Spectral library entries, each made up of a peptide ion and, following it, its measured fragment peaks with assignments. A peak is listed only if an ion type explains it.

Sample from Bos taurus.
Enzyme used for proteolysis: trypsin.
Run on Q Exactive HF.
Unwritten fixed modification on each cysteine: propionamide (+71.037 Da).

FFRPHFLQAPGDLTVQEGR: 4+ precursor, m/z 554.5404
489.240 [100%] y4+
588.310 [64%] y5+
707.355 [60%] b12++
270.107 [59%] int PGD
572.804 [54%] b9++
537.285 [39%] b8++
1144.606 [36%] b9+
361.182 [35%] y3+
689.351 [34%] y6+
232.140 [25%] y2+
173.128 [24%] int TV-CO
685.353 [22%] b5+
472.213 [21%] y4-NH3+
175.118 [21%] y1+
805.417 [19%] b14-H2O++
451.245 [18%] b3+
416.715 [16%] b6++
201.122 [16%] int TV
471.232 [13%] y4-H2O+
228.132 [12%] int VQ
341.145 [11%] int APGD
945.501 [11%] b7+
Reliability: almost certain, 99%